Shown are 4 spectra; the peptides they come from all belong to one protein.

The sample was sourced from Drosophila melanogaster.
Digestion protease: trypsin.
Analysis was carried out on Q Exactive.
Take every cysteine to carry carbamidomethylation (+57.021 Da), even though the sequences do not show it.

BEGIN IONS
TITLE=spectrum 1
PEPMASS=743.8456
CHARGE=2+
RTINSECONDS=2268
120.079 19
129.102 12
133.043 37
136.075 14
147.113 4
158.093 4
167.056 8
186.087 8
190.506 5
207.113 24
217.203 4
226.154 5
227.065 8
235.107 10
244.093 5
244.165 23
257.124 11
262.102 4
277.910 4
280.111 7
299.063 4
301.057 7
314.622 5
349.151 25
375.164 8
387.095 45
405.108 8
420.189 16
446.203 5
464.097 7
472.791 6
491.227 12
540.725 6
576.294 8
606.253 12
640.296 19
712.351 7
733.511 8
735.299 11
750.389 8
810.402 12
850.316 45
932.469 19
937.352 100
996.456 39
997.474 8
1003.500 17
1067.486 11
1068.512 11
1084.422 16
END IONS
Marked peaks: 129.102 is y1-18; 136.075 is imm(Y); 147.113 is y1; 207.113 is a2; 235.107 is b2; 257.124 is int NAA; 349.151 is b3; 420.189 is b4; 491.227 is b5; 576.294 is y6-64; 640.296 is y6; 810.402 is y8; 932.469 is y10-64; 996.456 is y10; 1003.500 is y11-64
Proposed peptide: AYNAAGEAVSSTAM[Oxidation]K
Match confidence: 0.99
Probable second peptide in the scan: EDCFSDEDSCPK/2 at m/z 744.76, with 244.165 is y2; 405.108 is b3; 606.253 is y5; 735.299 is y6; 937.352 is y8; 1084.422 is y9

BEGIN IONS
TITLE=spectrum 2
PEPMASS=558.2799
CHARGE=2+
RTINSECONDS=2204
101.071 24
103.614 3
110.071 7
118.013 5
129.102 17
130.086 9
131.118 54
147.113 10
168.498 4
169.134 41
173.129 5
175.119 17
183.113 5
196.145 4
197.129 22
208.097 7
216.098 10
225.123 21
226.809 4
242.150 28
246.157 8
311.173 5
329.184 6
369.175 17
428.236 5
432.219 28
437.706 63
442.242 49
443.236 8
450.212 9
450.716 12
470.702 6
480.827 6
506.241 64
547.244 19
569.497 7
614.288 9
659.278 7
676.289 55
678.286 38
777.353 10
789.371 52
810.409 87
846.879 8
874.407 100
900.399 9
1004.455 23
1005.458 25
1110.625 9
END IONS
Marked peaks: 101.071 is imm(Q); 175.119 is y1; 225.123 is b2-17; 242.150 is b2; 369.175 is int PVGD; 437.706 is y8(2+); 442.242 is y4-64; 506.241 is y4; 614.288 is y6-64; 678.286 is y6; 777.353 is y7; 810.409 is y8-64; 874.407 is y8
Proposed peptide: LQPVGDPSM[Oxidation]R
Match confidence: 0.99
Probable second peptide in the scan: ISQLEDGEAR/2 at m/z 559.28, with 246.157 is y2; 329.184 is b3; 432.219 is y4; 547.244 is y5; 676.289 is y6; 789.371 is y7

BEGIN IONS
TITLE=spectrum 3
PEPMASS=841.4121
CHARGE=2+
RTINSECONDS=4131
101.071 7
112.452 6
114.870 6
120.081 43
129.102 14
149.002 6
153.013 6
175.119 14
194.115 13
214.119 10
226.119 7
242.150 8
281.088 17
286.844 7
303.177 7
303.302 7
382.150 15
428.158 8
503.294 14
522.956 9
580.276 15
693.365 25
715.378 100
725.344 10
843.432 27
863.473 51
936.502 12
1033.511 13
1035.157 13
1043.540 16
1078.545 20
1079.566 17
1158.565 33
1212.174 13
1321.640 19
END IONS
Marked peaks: 101.071 is imm(Q); 120.081 is imm(F); 175.119 is y1; 214.119 is b3; 226.119 is int QP; 242.150 is int LQ; 303.177 is y2; 503.294 is y4; 715.378 is y6; 843.432 is y7; 1043.540 is y9; 1321.640 is y11
Proposed peptide: GGVFYDSLQPDSLQR
Match confidence: 0.99

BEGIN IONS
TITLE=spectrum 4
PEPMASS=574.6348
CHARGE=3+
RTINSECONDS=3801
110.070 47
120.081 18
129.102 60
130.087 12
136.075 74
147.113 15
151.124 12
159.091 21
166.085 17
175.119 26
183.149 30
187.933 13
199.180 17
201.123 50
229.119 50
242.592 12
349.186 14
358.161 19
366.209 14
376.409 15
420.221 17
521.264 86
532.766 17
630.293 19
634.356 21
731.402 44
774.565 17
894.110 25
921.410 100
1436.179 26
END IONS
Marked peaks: 136.075 is imm(Y); 159.091 is imm(W); 175.119 is y1; 201.123 is a2; 229.119 is b2; 349.186 is y3; 366.209 is y7(2+); 420.221 is y4; 521.264 is y5; 634.356 is y6; 731.402 is y7
Proposed peptide: VEWYKDGLPITASSR
Match confidence: 0.99

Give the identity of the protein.
Titin (sls, Q9I7U4).